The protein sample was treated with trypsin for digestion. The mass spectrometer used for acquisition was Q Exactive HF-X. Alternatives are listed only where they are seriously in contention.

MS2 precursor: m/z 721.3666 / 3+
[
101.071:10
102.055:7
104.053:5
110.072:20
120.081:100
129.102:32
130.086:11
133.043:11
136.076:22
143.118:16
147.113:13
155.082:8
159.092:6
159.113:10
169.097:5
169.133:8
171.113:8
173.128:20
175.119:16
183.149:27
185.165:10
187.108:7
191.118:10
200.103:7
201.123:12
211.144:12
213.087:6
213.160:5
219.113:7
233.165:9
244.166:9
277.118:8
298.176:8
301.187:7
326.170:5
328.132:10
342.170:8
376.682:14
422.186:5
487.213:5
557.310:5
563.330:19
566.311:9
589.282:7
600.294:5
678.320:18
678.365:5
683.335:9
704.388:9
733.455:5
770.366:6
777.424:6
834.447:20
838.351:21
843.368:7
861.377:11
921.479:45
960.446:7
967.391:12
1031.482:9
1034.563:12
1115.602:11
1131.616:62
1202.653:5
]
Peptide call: PGSSASLTC[Carbamidomethyl]VAPLSGVDFQLR 0.99
Modifications: carbamidomethylation on C9
Chemical formula: C93H152N26O31S
Cleavages seen: 12 of 20
Neutral mass: 2161.078 Da
Residues whose order the peaks leave open: P1-G2, S3-S6, T8-C9, V16-D17, F18-L20
Assigned peaks: y(1) (175.119), y(4) (563.330), y(6) (777.424), y(7) (834.447), y(8) (921.479), y(9) (1034.563), y(10) (1131.616), y(10)++ (566.311), y(11) (1202.653), b(2) (155.082), b(6) (487.213), b(7) (600.294), b(9) (861.377), b(10) (960.446), b(11) (1031.482), y(10)-H2O++ (557.310), b(8)-H2O (683.335), b(9)-H2O (843.368), int VA-CO (143.118), int AP (169.097), int VA (171.113), int SL-CO (173.128), int PL-CO (183.149), int SL (201.123), int PL (211.144), int PLS (298.176), imm Q (101.071), imm F (120.081), imm C(cam) (133.043)